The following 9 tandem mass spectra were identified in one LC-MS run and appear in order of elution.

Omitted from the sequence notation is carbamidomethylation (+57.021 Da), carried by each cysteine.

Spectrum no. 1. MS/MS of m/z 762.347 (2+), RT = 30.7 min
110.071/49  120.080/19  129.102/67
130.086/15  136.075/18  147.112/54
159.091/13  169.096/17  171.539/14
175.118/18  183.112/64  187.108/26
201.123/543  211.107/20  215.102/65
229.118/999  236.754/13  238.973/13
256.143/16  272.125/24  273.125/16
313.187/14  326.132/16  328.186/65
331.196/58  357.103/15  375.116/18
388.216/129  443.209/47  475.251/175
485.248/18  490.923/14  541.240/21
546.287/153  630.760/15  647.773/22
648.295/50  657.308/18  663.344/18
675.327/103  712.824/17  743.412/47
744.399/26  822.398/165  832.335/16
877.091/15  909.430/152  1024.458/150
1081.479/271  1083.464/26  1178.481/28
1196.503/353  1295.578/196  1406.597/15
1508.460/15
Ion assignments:
ion	m/z
immonium F	120.080
y1-H2O	129.102
y1-NH3	130.086
y1	147.112
int VD-CO	187.108
a2	201.123
b2-H2O	211.107
int VD	215.102
b2	229.118
int VDG	272.125
y3-H2O	313.187
b3	328.186
y3	331.196
int DGN[+0.9840]S	375.116
y4	388.216
b4	443.209
y5	475.251
y11²⁺	541.240
y6	546.287
y13²⁺	648.295
y7	675.327
y8	822.398
b8-NH3	832.335
y9	909.430
y10	1024.458
y11	1081.479
y12-H2O	1178.481
y12	1196.503
y13	1295.578
y14-H2O	1406.597
Putative peptide: VEVDGN[+0.9840]SFEASGPSK (prob. 0.99)

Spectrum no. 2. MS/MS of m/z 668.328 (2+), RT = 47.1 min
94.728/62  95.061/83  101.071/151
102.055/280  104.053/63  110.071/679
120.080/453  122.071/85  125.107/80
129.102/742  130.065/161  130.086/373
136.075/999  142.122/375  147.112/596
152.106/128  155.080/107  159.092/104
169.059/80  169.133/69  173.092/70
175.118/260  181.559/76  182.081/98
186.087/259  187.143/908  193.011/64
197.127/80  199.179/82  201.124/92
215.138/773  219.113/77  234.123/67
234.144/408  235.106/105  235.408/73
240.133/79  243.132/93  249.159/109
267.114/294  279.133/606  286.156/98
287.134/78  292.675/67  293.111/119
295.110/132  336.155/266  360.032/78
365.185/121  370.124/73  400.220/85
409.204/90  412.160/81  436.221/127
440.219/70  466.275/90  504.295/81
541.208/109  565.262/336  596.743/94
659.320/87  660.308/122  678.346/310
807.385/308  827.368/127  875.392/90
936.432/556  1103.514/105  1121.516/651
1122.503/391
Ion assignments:
ion	m/z
immonium Q	101.071
immonium E	102.055
immonium M	104.053
y1-H2O	129.102
y1-NH3	130.086
y1	147.112
a2	187.143
b2-H2O	197.127
b2	215.138
y2	234.144
int TGQ	287.134
y3	365.185
b4	400.220
y4	436.221
y5	565.262
precursor-H2O²⁺	659.320
y6	678.346
y7	807.385
y8	936.432
y10-H2O	1103.514
y10	1121.516
Putative peptide: LTGQEEIEAMSK (prob. 0.99)

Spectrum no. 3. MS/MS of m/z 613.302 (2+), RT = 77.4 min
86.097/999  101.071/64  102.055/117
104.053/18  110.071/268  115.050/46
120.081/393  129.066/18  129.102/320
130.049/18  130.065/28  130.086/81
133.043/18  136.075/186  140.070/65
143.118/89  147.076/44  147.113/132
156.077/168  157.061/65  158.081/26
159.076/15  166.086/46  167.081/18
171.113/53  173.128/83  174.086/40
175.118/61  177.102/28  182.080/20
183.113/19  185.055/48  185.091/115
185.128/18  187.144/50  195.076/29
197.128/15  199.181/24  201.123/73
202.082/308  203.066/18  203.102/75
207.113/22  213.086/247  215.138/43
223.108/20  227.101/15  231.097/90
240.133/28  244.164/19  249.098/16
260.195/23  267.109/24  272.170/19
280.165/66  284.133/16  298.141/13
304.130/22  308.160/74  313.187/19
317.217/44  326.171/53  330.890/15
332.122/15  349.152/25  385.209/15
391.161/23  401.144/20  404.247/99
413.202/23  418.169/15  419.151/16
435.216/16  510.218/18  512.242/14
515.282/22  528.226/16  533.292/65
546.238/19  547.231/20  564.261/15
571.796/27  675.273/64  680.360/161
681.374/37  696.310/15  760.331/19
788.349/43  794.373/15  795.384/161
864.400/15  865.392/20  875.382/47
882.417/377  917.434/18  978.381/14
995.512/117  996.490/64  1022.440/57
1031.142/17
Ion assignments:
ion	m/z
immonium L/I	86.097
a1	102.055
immonium F	120.081
y1-H2O	129.102
y1-NH3	130.086
int GL-CO	143.118
y1	147.113
int GL	171.113
int LS-CO	173.128
int LS-H2O	183.113
int SD-H2O	185.055
int TL-CO	187.144
int TL-H2O	197.128
int LS	201.123
int SD	203.066
a2	203.102
b2-H2O	213.086
int TL	215.138
b2	231.097
y2	260.195
y3	317.217
b3-H2O	326.171
y4	404.247
b4-H2O	413.202
y5-H2O	515.282
b5-H2O	528.226
y5	533.292
b5	546.238
y6	680.360
y7	795.384
y8-H2O	864.400
y8-NH3	865.392
y8	882.417
y9	995.512
Putative peptide: ETLSDFESGLK (prob. 0.99)

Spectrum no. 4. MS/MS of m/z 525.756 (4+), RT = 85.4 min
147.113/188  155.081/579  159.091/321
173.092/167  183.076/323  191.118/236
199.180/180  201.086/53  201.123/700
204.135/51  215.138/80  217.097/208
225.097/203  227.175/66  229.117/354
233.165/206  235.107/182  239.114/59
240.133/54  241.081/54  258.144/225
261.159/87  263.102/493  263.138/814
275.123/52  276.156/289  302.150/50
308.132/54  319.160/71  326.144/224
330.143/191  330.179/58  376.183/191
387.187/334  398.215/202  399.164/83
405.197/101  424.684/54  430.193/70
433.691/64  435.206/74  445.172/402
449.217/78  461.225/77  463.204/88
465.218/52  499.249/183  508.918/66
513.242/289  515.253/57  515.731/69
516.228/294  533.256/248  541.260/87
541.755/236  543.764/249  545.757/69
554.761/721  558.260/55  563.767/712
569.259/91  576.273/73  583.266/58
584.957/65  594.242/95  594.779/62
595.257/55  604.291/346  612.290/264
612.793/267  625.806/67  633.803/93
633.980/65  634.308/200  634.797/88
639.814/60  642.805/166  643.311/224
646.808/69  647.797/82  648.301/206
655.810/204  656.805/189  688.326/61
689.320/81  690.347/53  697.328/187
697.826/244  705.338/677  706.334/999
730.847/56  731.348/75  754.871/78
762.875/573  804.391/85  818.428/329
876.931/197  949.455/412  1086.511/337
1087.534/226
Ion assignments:
ion	m/z
y1	147.113
a2	173.092
b2-H2O	183.076
int LL-CO	199.180
b2	201.086
int DL-CO	201.123
int LT	215.138
int SH	225.097
int LL	227.175
int DL	229.117
int FD-CO	235.107
y2-H2O	258.144
int FD	263.102
int HH	275.123
y2	276.156
int TSH-H2O	308.132
int TSH	326.144
b3-H2O	330.143
int FDL	376.183
y3-H2O	387.187
y3	405.197
int TAQE	430.193
b4-H2O	445.172
int TSHH	463.204
y13³⁺	508.918
y4-NH3	516.228
y4	533.256
y9²⁺	543.764
b5-H2O	558.260
b5	576.273
y15³⁺	584.957
y5	604.291
y10²⁺	612.290
y10²⁺+i	612.793
y16³⁺	633.980
y11-H2O²⁺	646.808
y11²⁺	655.810
y12-H2O²⁺	697.328
y12-NH3²⁺	697.826
y6	705.338
y12²⁺	706.334
y13²⁺	762.875
y7	818.428
y15²⁺	876.931
y8	949.455
y9	1086.511
Putative peptide: EAFDLLTSHHMLTAQEEK (prob. 0.99)

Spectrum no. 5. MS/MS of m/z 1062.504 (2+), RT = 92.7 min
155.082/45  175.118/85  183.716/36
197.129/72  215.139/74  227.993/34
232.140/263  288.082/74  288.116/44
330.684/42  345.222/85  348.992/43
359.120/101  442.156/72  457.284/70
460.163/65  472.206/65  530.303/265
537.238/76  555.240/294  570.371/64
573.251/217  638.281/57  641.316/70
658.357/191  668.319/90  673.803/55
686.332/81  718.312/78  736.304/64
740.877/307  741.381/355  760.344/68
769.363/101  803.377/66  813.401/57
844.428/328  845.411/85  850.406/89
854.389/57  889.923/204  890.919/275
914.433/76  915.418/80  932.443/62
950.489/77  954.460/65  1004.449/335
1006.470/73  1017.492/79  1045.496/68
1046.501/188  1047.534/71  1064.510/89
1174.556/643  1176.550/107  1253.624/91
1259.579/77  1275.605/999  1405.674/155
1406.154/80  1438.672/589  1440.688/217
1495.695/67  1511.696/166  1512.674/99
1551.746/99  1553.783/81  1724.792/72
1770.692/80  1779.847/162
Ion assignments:
ion	m/z
y1	175.118
b2-H2O	197.129
b2	215.139
y2	232.140
int DGD	288.082
int TAD	288.116
y3	345.222
int ADGD	359.120
y5	530.303
b6-H2O	555.240
b6	573.251
y6	658.357
b7-H2O	668.319
b7	686.332
y8	844.428
b9-H2O	932.443
y9	1004.449
y11	1174.556
y12	1275.605
y13	1438.672
y14	1551.746
Putative peptide: LTADGDLYTLGCGEQGQLGR (prob. 0.99)

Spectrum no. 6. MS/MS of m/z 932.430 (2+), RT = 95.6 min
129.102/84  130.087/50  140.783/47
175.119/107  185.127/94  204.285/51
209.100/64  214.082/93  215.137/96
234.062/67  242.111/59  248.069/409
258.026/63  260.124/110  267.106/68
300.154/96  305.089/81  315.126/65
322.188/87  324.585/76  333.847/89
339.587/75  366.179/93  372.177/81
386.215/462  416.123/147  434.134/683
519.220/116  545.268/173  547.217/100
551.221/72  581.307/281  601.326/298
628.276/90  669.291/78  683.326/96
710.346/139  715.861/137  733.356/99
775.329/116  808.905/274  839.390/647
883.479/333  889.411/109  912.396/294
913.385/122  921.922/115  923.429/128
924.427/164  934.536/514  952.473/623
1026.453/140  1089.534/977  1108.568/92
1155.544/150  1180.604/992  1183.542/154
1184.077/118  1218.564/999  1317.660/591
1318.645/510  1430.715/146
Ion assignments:
ion	m/z
y1	175.119
int STA-H2O	242.111
b2	248.069
int STA	260.124
int EH	267.106
int GEI	300.154
b3	305.089
y2	322.188
int VEH	366.179
int LEE	372.177
b4-H2O	416.123
b4	434.134
a5	519.220
y9²⁺	545.268
b5	547.217
y5	581.307
b6-H2O	628.276
y6	710.346
y12²⁺	715.861
b7	775.329
y14²⁺	808.905
y7	839.390
b8	912.396
precursor-H2O²⁺	923.429
y8	952.473
y9	1089.534
y10	1218.564
y11	1317.660
y12	1430.715
Putative peptide: SCGEIVEHLEESTAFR (prob. 0.99)

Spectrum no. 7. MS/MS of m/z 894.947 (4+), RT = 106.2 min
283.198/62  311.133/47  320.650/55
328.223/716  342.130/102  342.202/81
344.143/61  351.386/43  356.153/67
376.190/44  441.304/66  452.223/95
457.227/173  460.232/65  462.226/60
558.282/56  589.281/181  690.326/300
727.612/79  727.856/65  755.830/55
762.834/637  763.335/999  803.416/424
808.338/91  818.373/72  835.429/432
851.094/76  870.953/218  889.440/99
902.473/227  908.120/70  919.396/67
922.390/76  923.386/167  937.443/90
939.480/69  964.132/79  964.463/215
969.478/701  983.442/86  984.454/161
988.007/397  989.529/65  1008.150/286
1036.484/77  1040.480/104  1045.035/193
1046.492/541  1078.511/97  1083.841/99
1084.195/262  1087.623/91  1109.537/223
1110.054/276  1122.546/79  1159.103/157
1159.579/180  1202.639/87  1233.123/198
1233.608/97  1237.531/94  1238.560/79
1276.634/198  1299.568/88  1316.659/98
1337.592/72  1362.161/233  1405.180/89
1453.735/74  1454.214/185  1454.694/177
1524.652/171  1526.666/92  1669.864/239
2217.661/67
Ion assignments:
ion	m/z
b3	328.223
int IID	342.202
int IDD	344.143
int PSGN	356.153
b4	441.304
y3	452.223
int IIDD	457.227
y4	589.281
y5	690.326
y6	803.416
y14²⁺	835.429
y22³⁺	851.094
y15²⁺	870.953
y7	902.473
y24³⁺	908.120
y16²⁺	939.480
y26³⁺	969.478
y17²⁺	988.007
y18²⁺	1045.035
y29³⁺	1083.841
y19²⁺	1109.537
b21-NH3²⁺	1122.546
y20²⁺	1159.103
y11	1316.659
y25²⁺	1405.180
y26²⁺	1453.735
y14	1669.864
Putative peptide: TLIIDDPSGNSFVENPHAPQKDDALVITHYNR (prob. 0.99)

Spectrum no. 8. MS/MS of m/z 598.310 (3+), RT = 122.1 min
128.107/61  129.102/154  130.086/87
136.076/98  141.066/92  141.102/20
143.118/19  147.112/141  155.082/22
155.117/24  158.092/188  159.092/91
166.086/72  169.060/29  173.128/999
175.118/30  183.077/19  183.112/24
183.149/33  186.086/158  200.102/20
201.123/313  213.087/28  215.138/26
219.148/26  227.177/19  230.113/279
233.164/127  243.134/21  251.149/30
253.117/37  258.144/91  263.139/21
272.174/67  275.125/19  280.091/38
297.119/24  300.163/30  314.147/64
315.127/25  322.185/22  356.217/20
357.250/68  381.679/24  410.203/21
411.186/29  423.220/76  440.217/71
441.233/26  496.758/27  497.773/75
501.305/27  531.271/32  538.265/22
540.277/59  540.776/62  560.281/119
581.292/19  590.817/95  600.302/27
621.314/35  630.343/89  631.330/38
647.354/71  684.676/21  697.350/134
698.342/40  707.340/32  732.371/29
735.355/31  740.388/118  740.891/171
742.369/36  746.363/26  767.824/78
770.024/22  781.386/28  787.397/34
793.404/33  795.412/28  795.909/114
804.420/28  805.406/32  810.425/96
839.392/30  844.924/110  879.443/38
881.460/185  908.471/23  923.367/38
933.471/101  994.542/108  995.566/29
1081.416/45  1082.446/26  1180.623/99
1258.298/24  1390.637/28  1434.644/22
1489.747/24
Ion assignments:
ion	m/z
y1-H2O	129.102
y1-NH3	130.086
y1	147.112
a2	158.092
immonium W	159.092
b2-NH3	169.060
b2	186.086
y2-H2O	258.144
b3-NH3	297.119
b3	314.147
int QGE	315.127
int AIH	322.185
y3	423.220
y7²⁺	441.233
y8²⁺	497.773
y4	560.281
y9²⁺	590.817
y10²⁺	647.354
y5	697.350
y12²⁺	740.388
y12²⁺+i	740.891
y6-NH3	793.404
y13-H2O²⁺	795.412
y13-NH3²⁺	795.909
y13²⁺	804.420
y6	810.425
y7	881.460
y8	994.542
y9	1180.623
Putative peptide: NAQGEIWLAIHHFEK (prob. 0.99)

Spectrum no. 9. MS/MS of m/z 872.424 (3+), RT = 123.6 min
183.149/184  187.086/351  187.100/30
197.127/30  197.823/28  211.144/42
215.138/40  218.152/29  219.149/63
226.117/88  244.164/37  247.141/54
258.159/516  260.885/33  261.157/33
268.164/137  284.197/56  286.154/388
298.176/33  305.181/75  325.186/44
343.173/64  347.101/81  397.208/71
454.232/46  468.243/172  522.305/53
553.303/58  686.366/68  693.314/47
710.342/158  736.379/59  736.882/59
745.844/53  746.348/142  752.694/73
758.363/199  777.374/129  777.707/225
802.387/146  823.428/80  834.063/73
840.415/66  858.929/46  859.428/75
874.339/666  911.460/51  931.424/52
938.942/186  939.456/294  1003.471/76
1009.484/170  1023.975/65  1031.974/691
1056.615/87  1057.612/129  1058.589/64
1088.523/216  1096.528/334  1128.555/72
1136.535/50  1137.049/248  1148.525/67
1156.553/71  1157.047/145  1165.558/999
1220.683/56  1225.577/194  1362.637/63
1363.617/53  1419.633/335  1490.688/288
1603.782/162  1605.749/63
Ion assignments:
ion	m/z
int PL-CO	183.149
int PL	211.144
y2	218.152
y4-NH3²⁺	226.117
a2	258.159
int GPL	268.164
b2	286.154
y3	305.181
int GPLG	325.186
b3	343.173
int GEC	347.101
int PLGE	397.208
y4	468.243
b5	553.303
y6-NH3	693.314
y6	710.342
y14²⁺	745.844
y21³⁺	758.363
y22³⁺	777.374
y22³⁺+i	777.707
y15²⁺	802.387
y7	823.428
y16²⁺	858.929
y16²⁺+i	859.428
y17²⁺	938.942
y18²⁺	1003.471
y9	1009.484
y19²⁺	1031.974
y20²⁺	1088.523
y10	1096.528
y21-NH3²⁺	1128.555
y21²⁺	1137.049
y22-H2O²⁺	1156.553
y22-NH3²⁺	1157.047
y22²⁺	1165.558
y11	1225.577
y12	1362.637
y13	1419.633
y14	1490.688
y15	1603.782
Putative peptide: VWGPLGECIIAGHESGELNQYSAK (prob. 0.99)

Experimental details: Sample: Homo sapiens. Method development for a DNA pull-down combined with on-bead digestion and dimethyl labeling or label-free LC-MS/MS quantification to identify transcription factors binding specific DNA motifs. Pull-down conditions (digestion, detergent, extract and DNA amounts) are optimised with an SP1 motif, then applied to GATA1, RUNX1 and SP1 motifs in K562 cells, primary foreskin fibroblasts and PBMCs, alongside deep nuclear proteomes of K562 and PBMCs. Sample details: strain: K562; treatment: none (nuclear proteome); extract: nuclear extract, FASP digest; method: label-free, SAX fractionation; fraction: SAX pH 4. Fragmentation was done with HCD.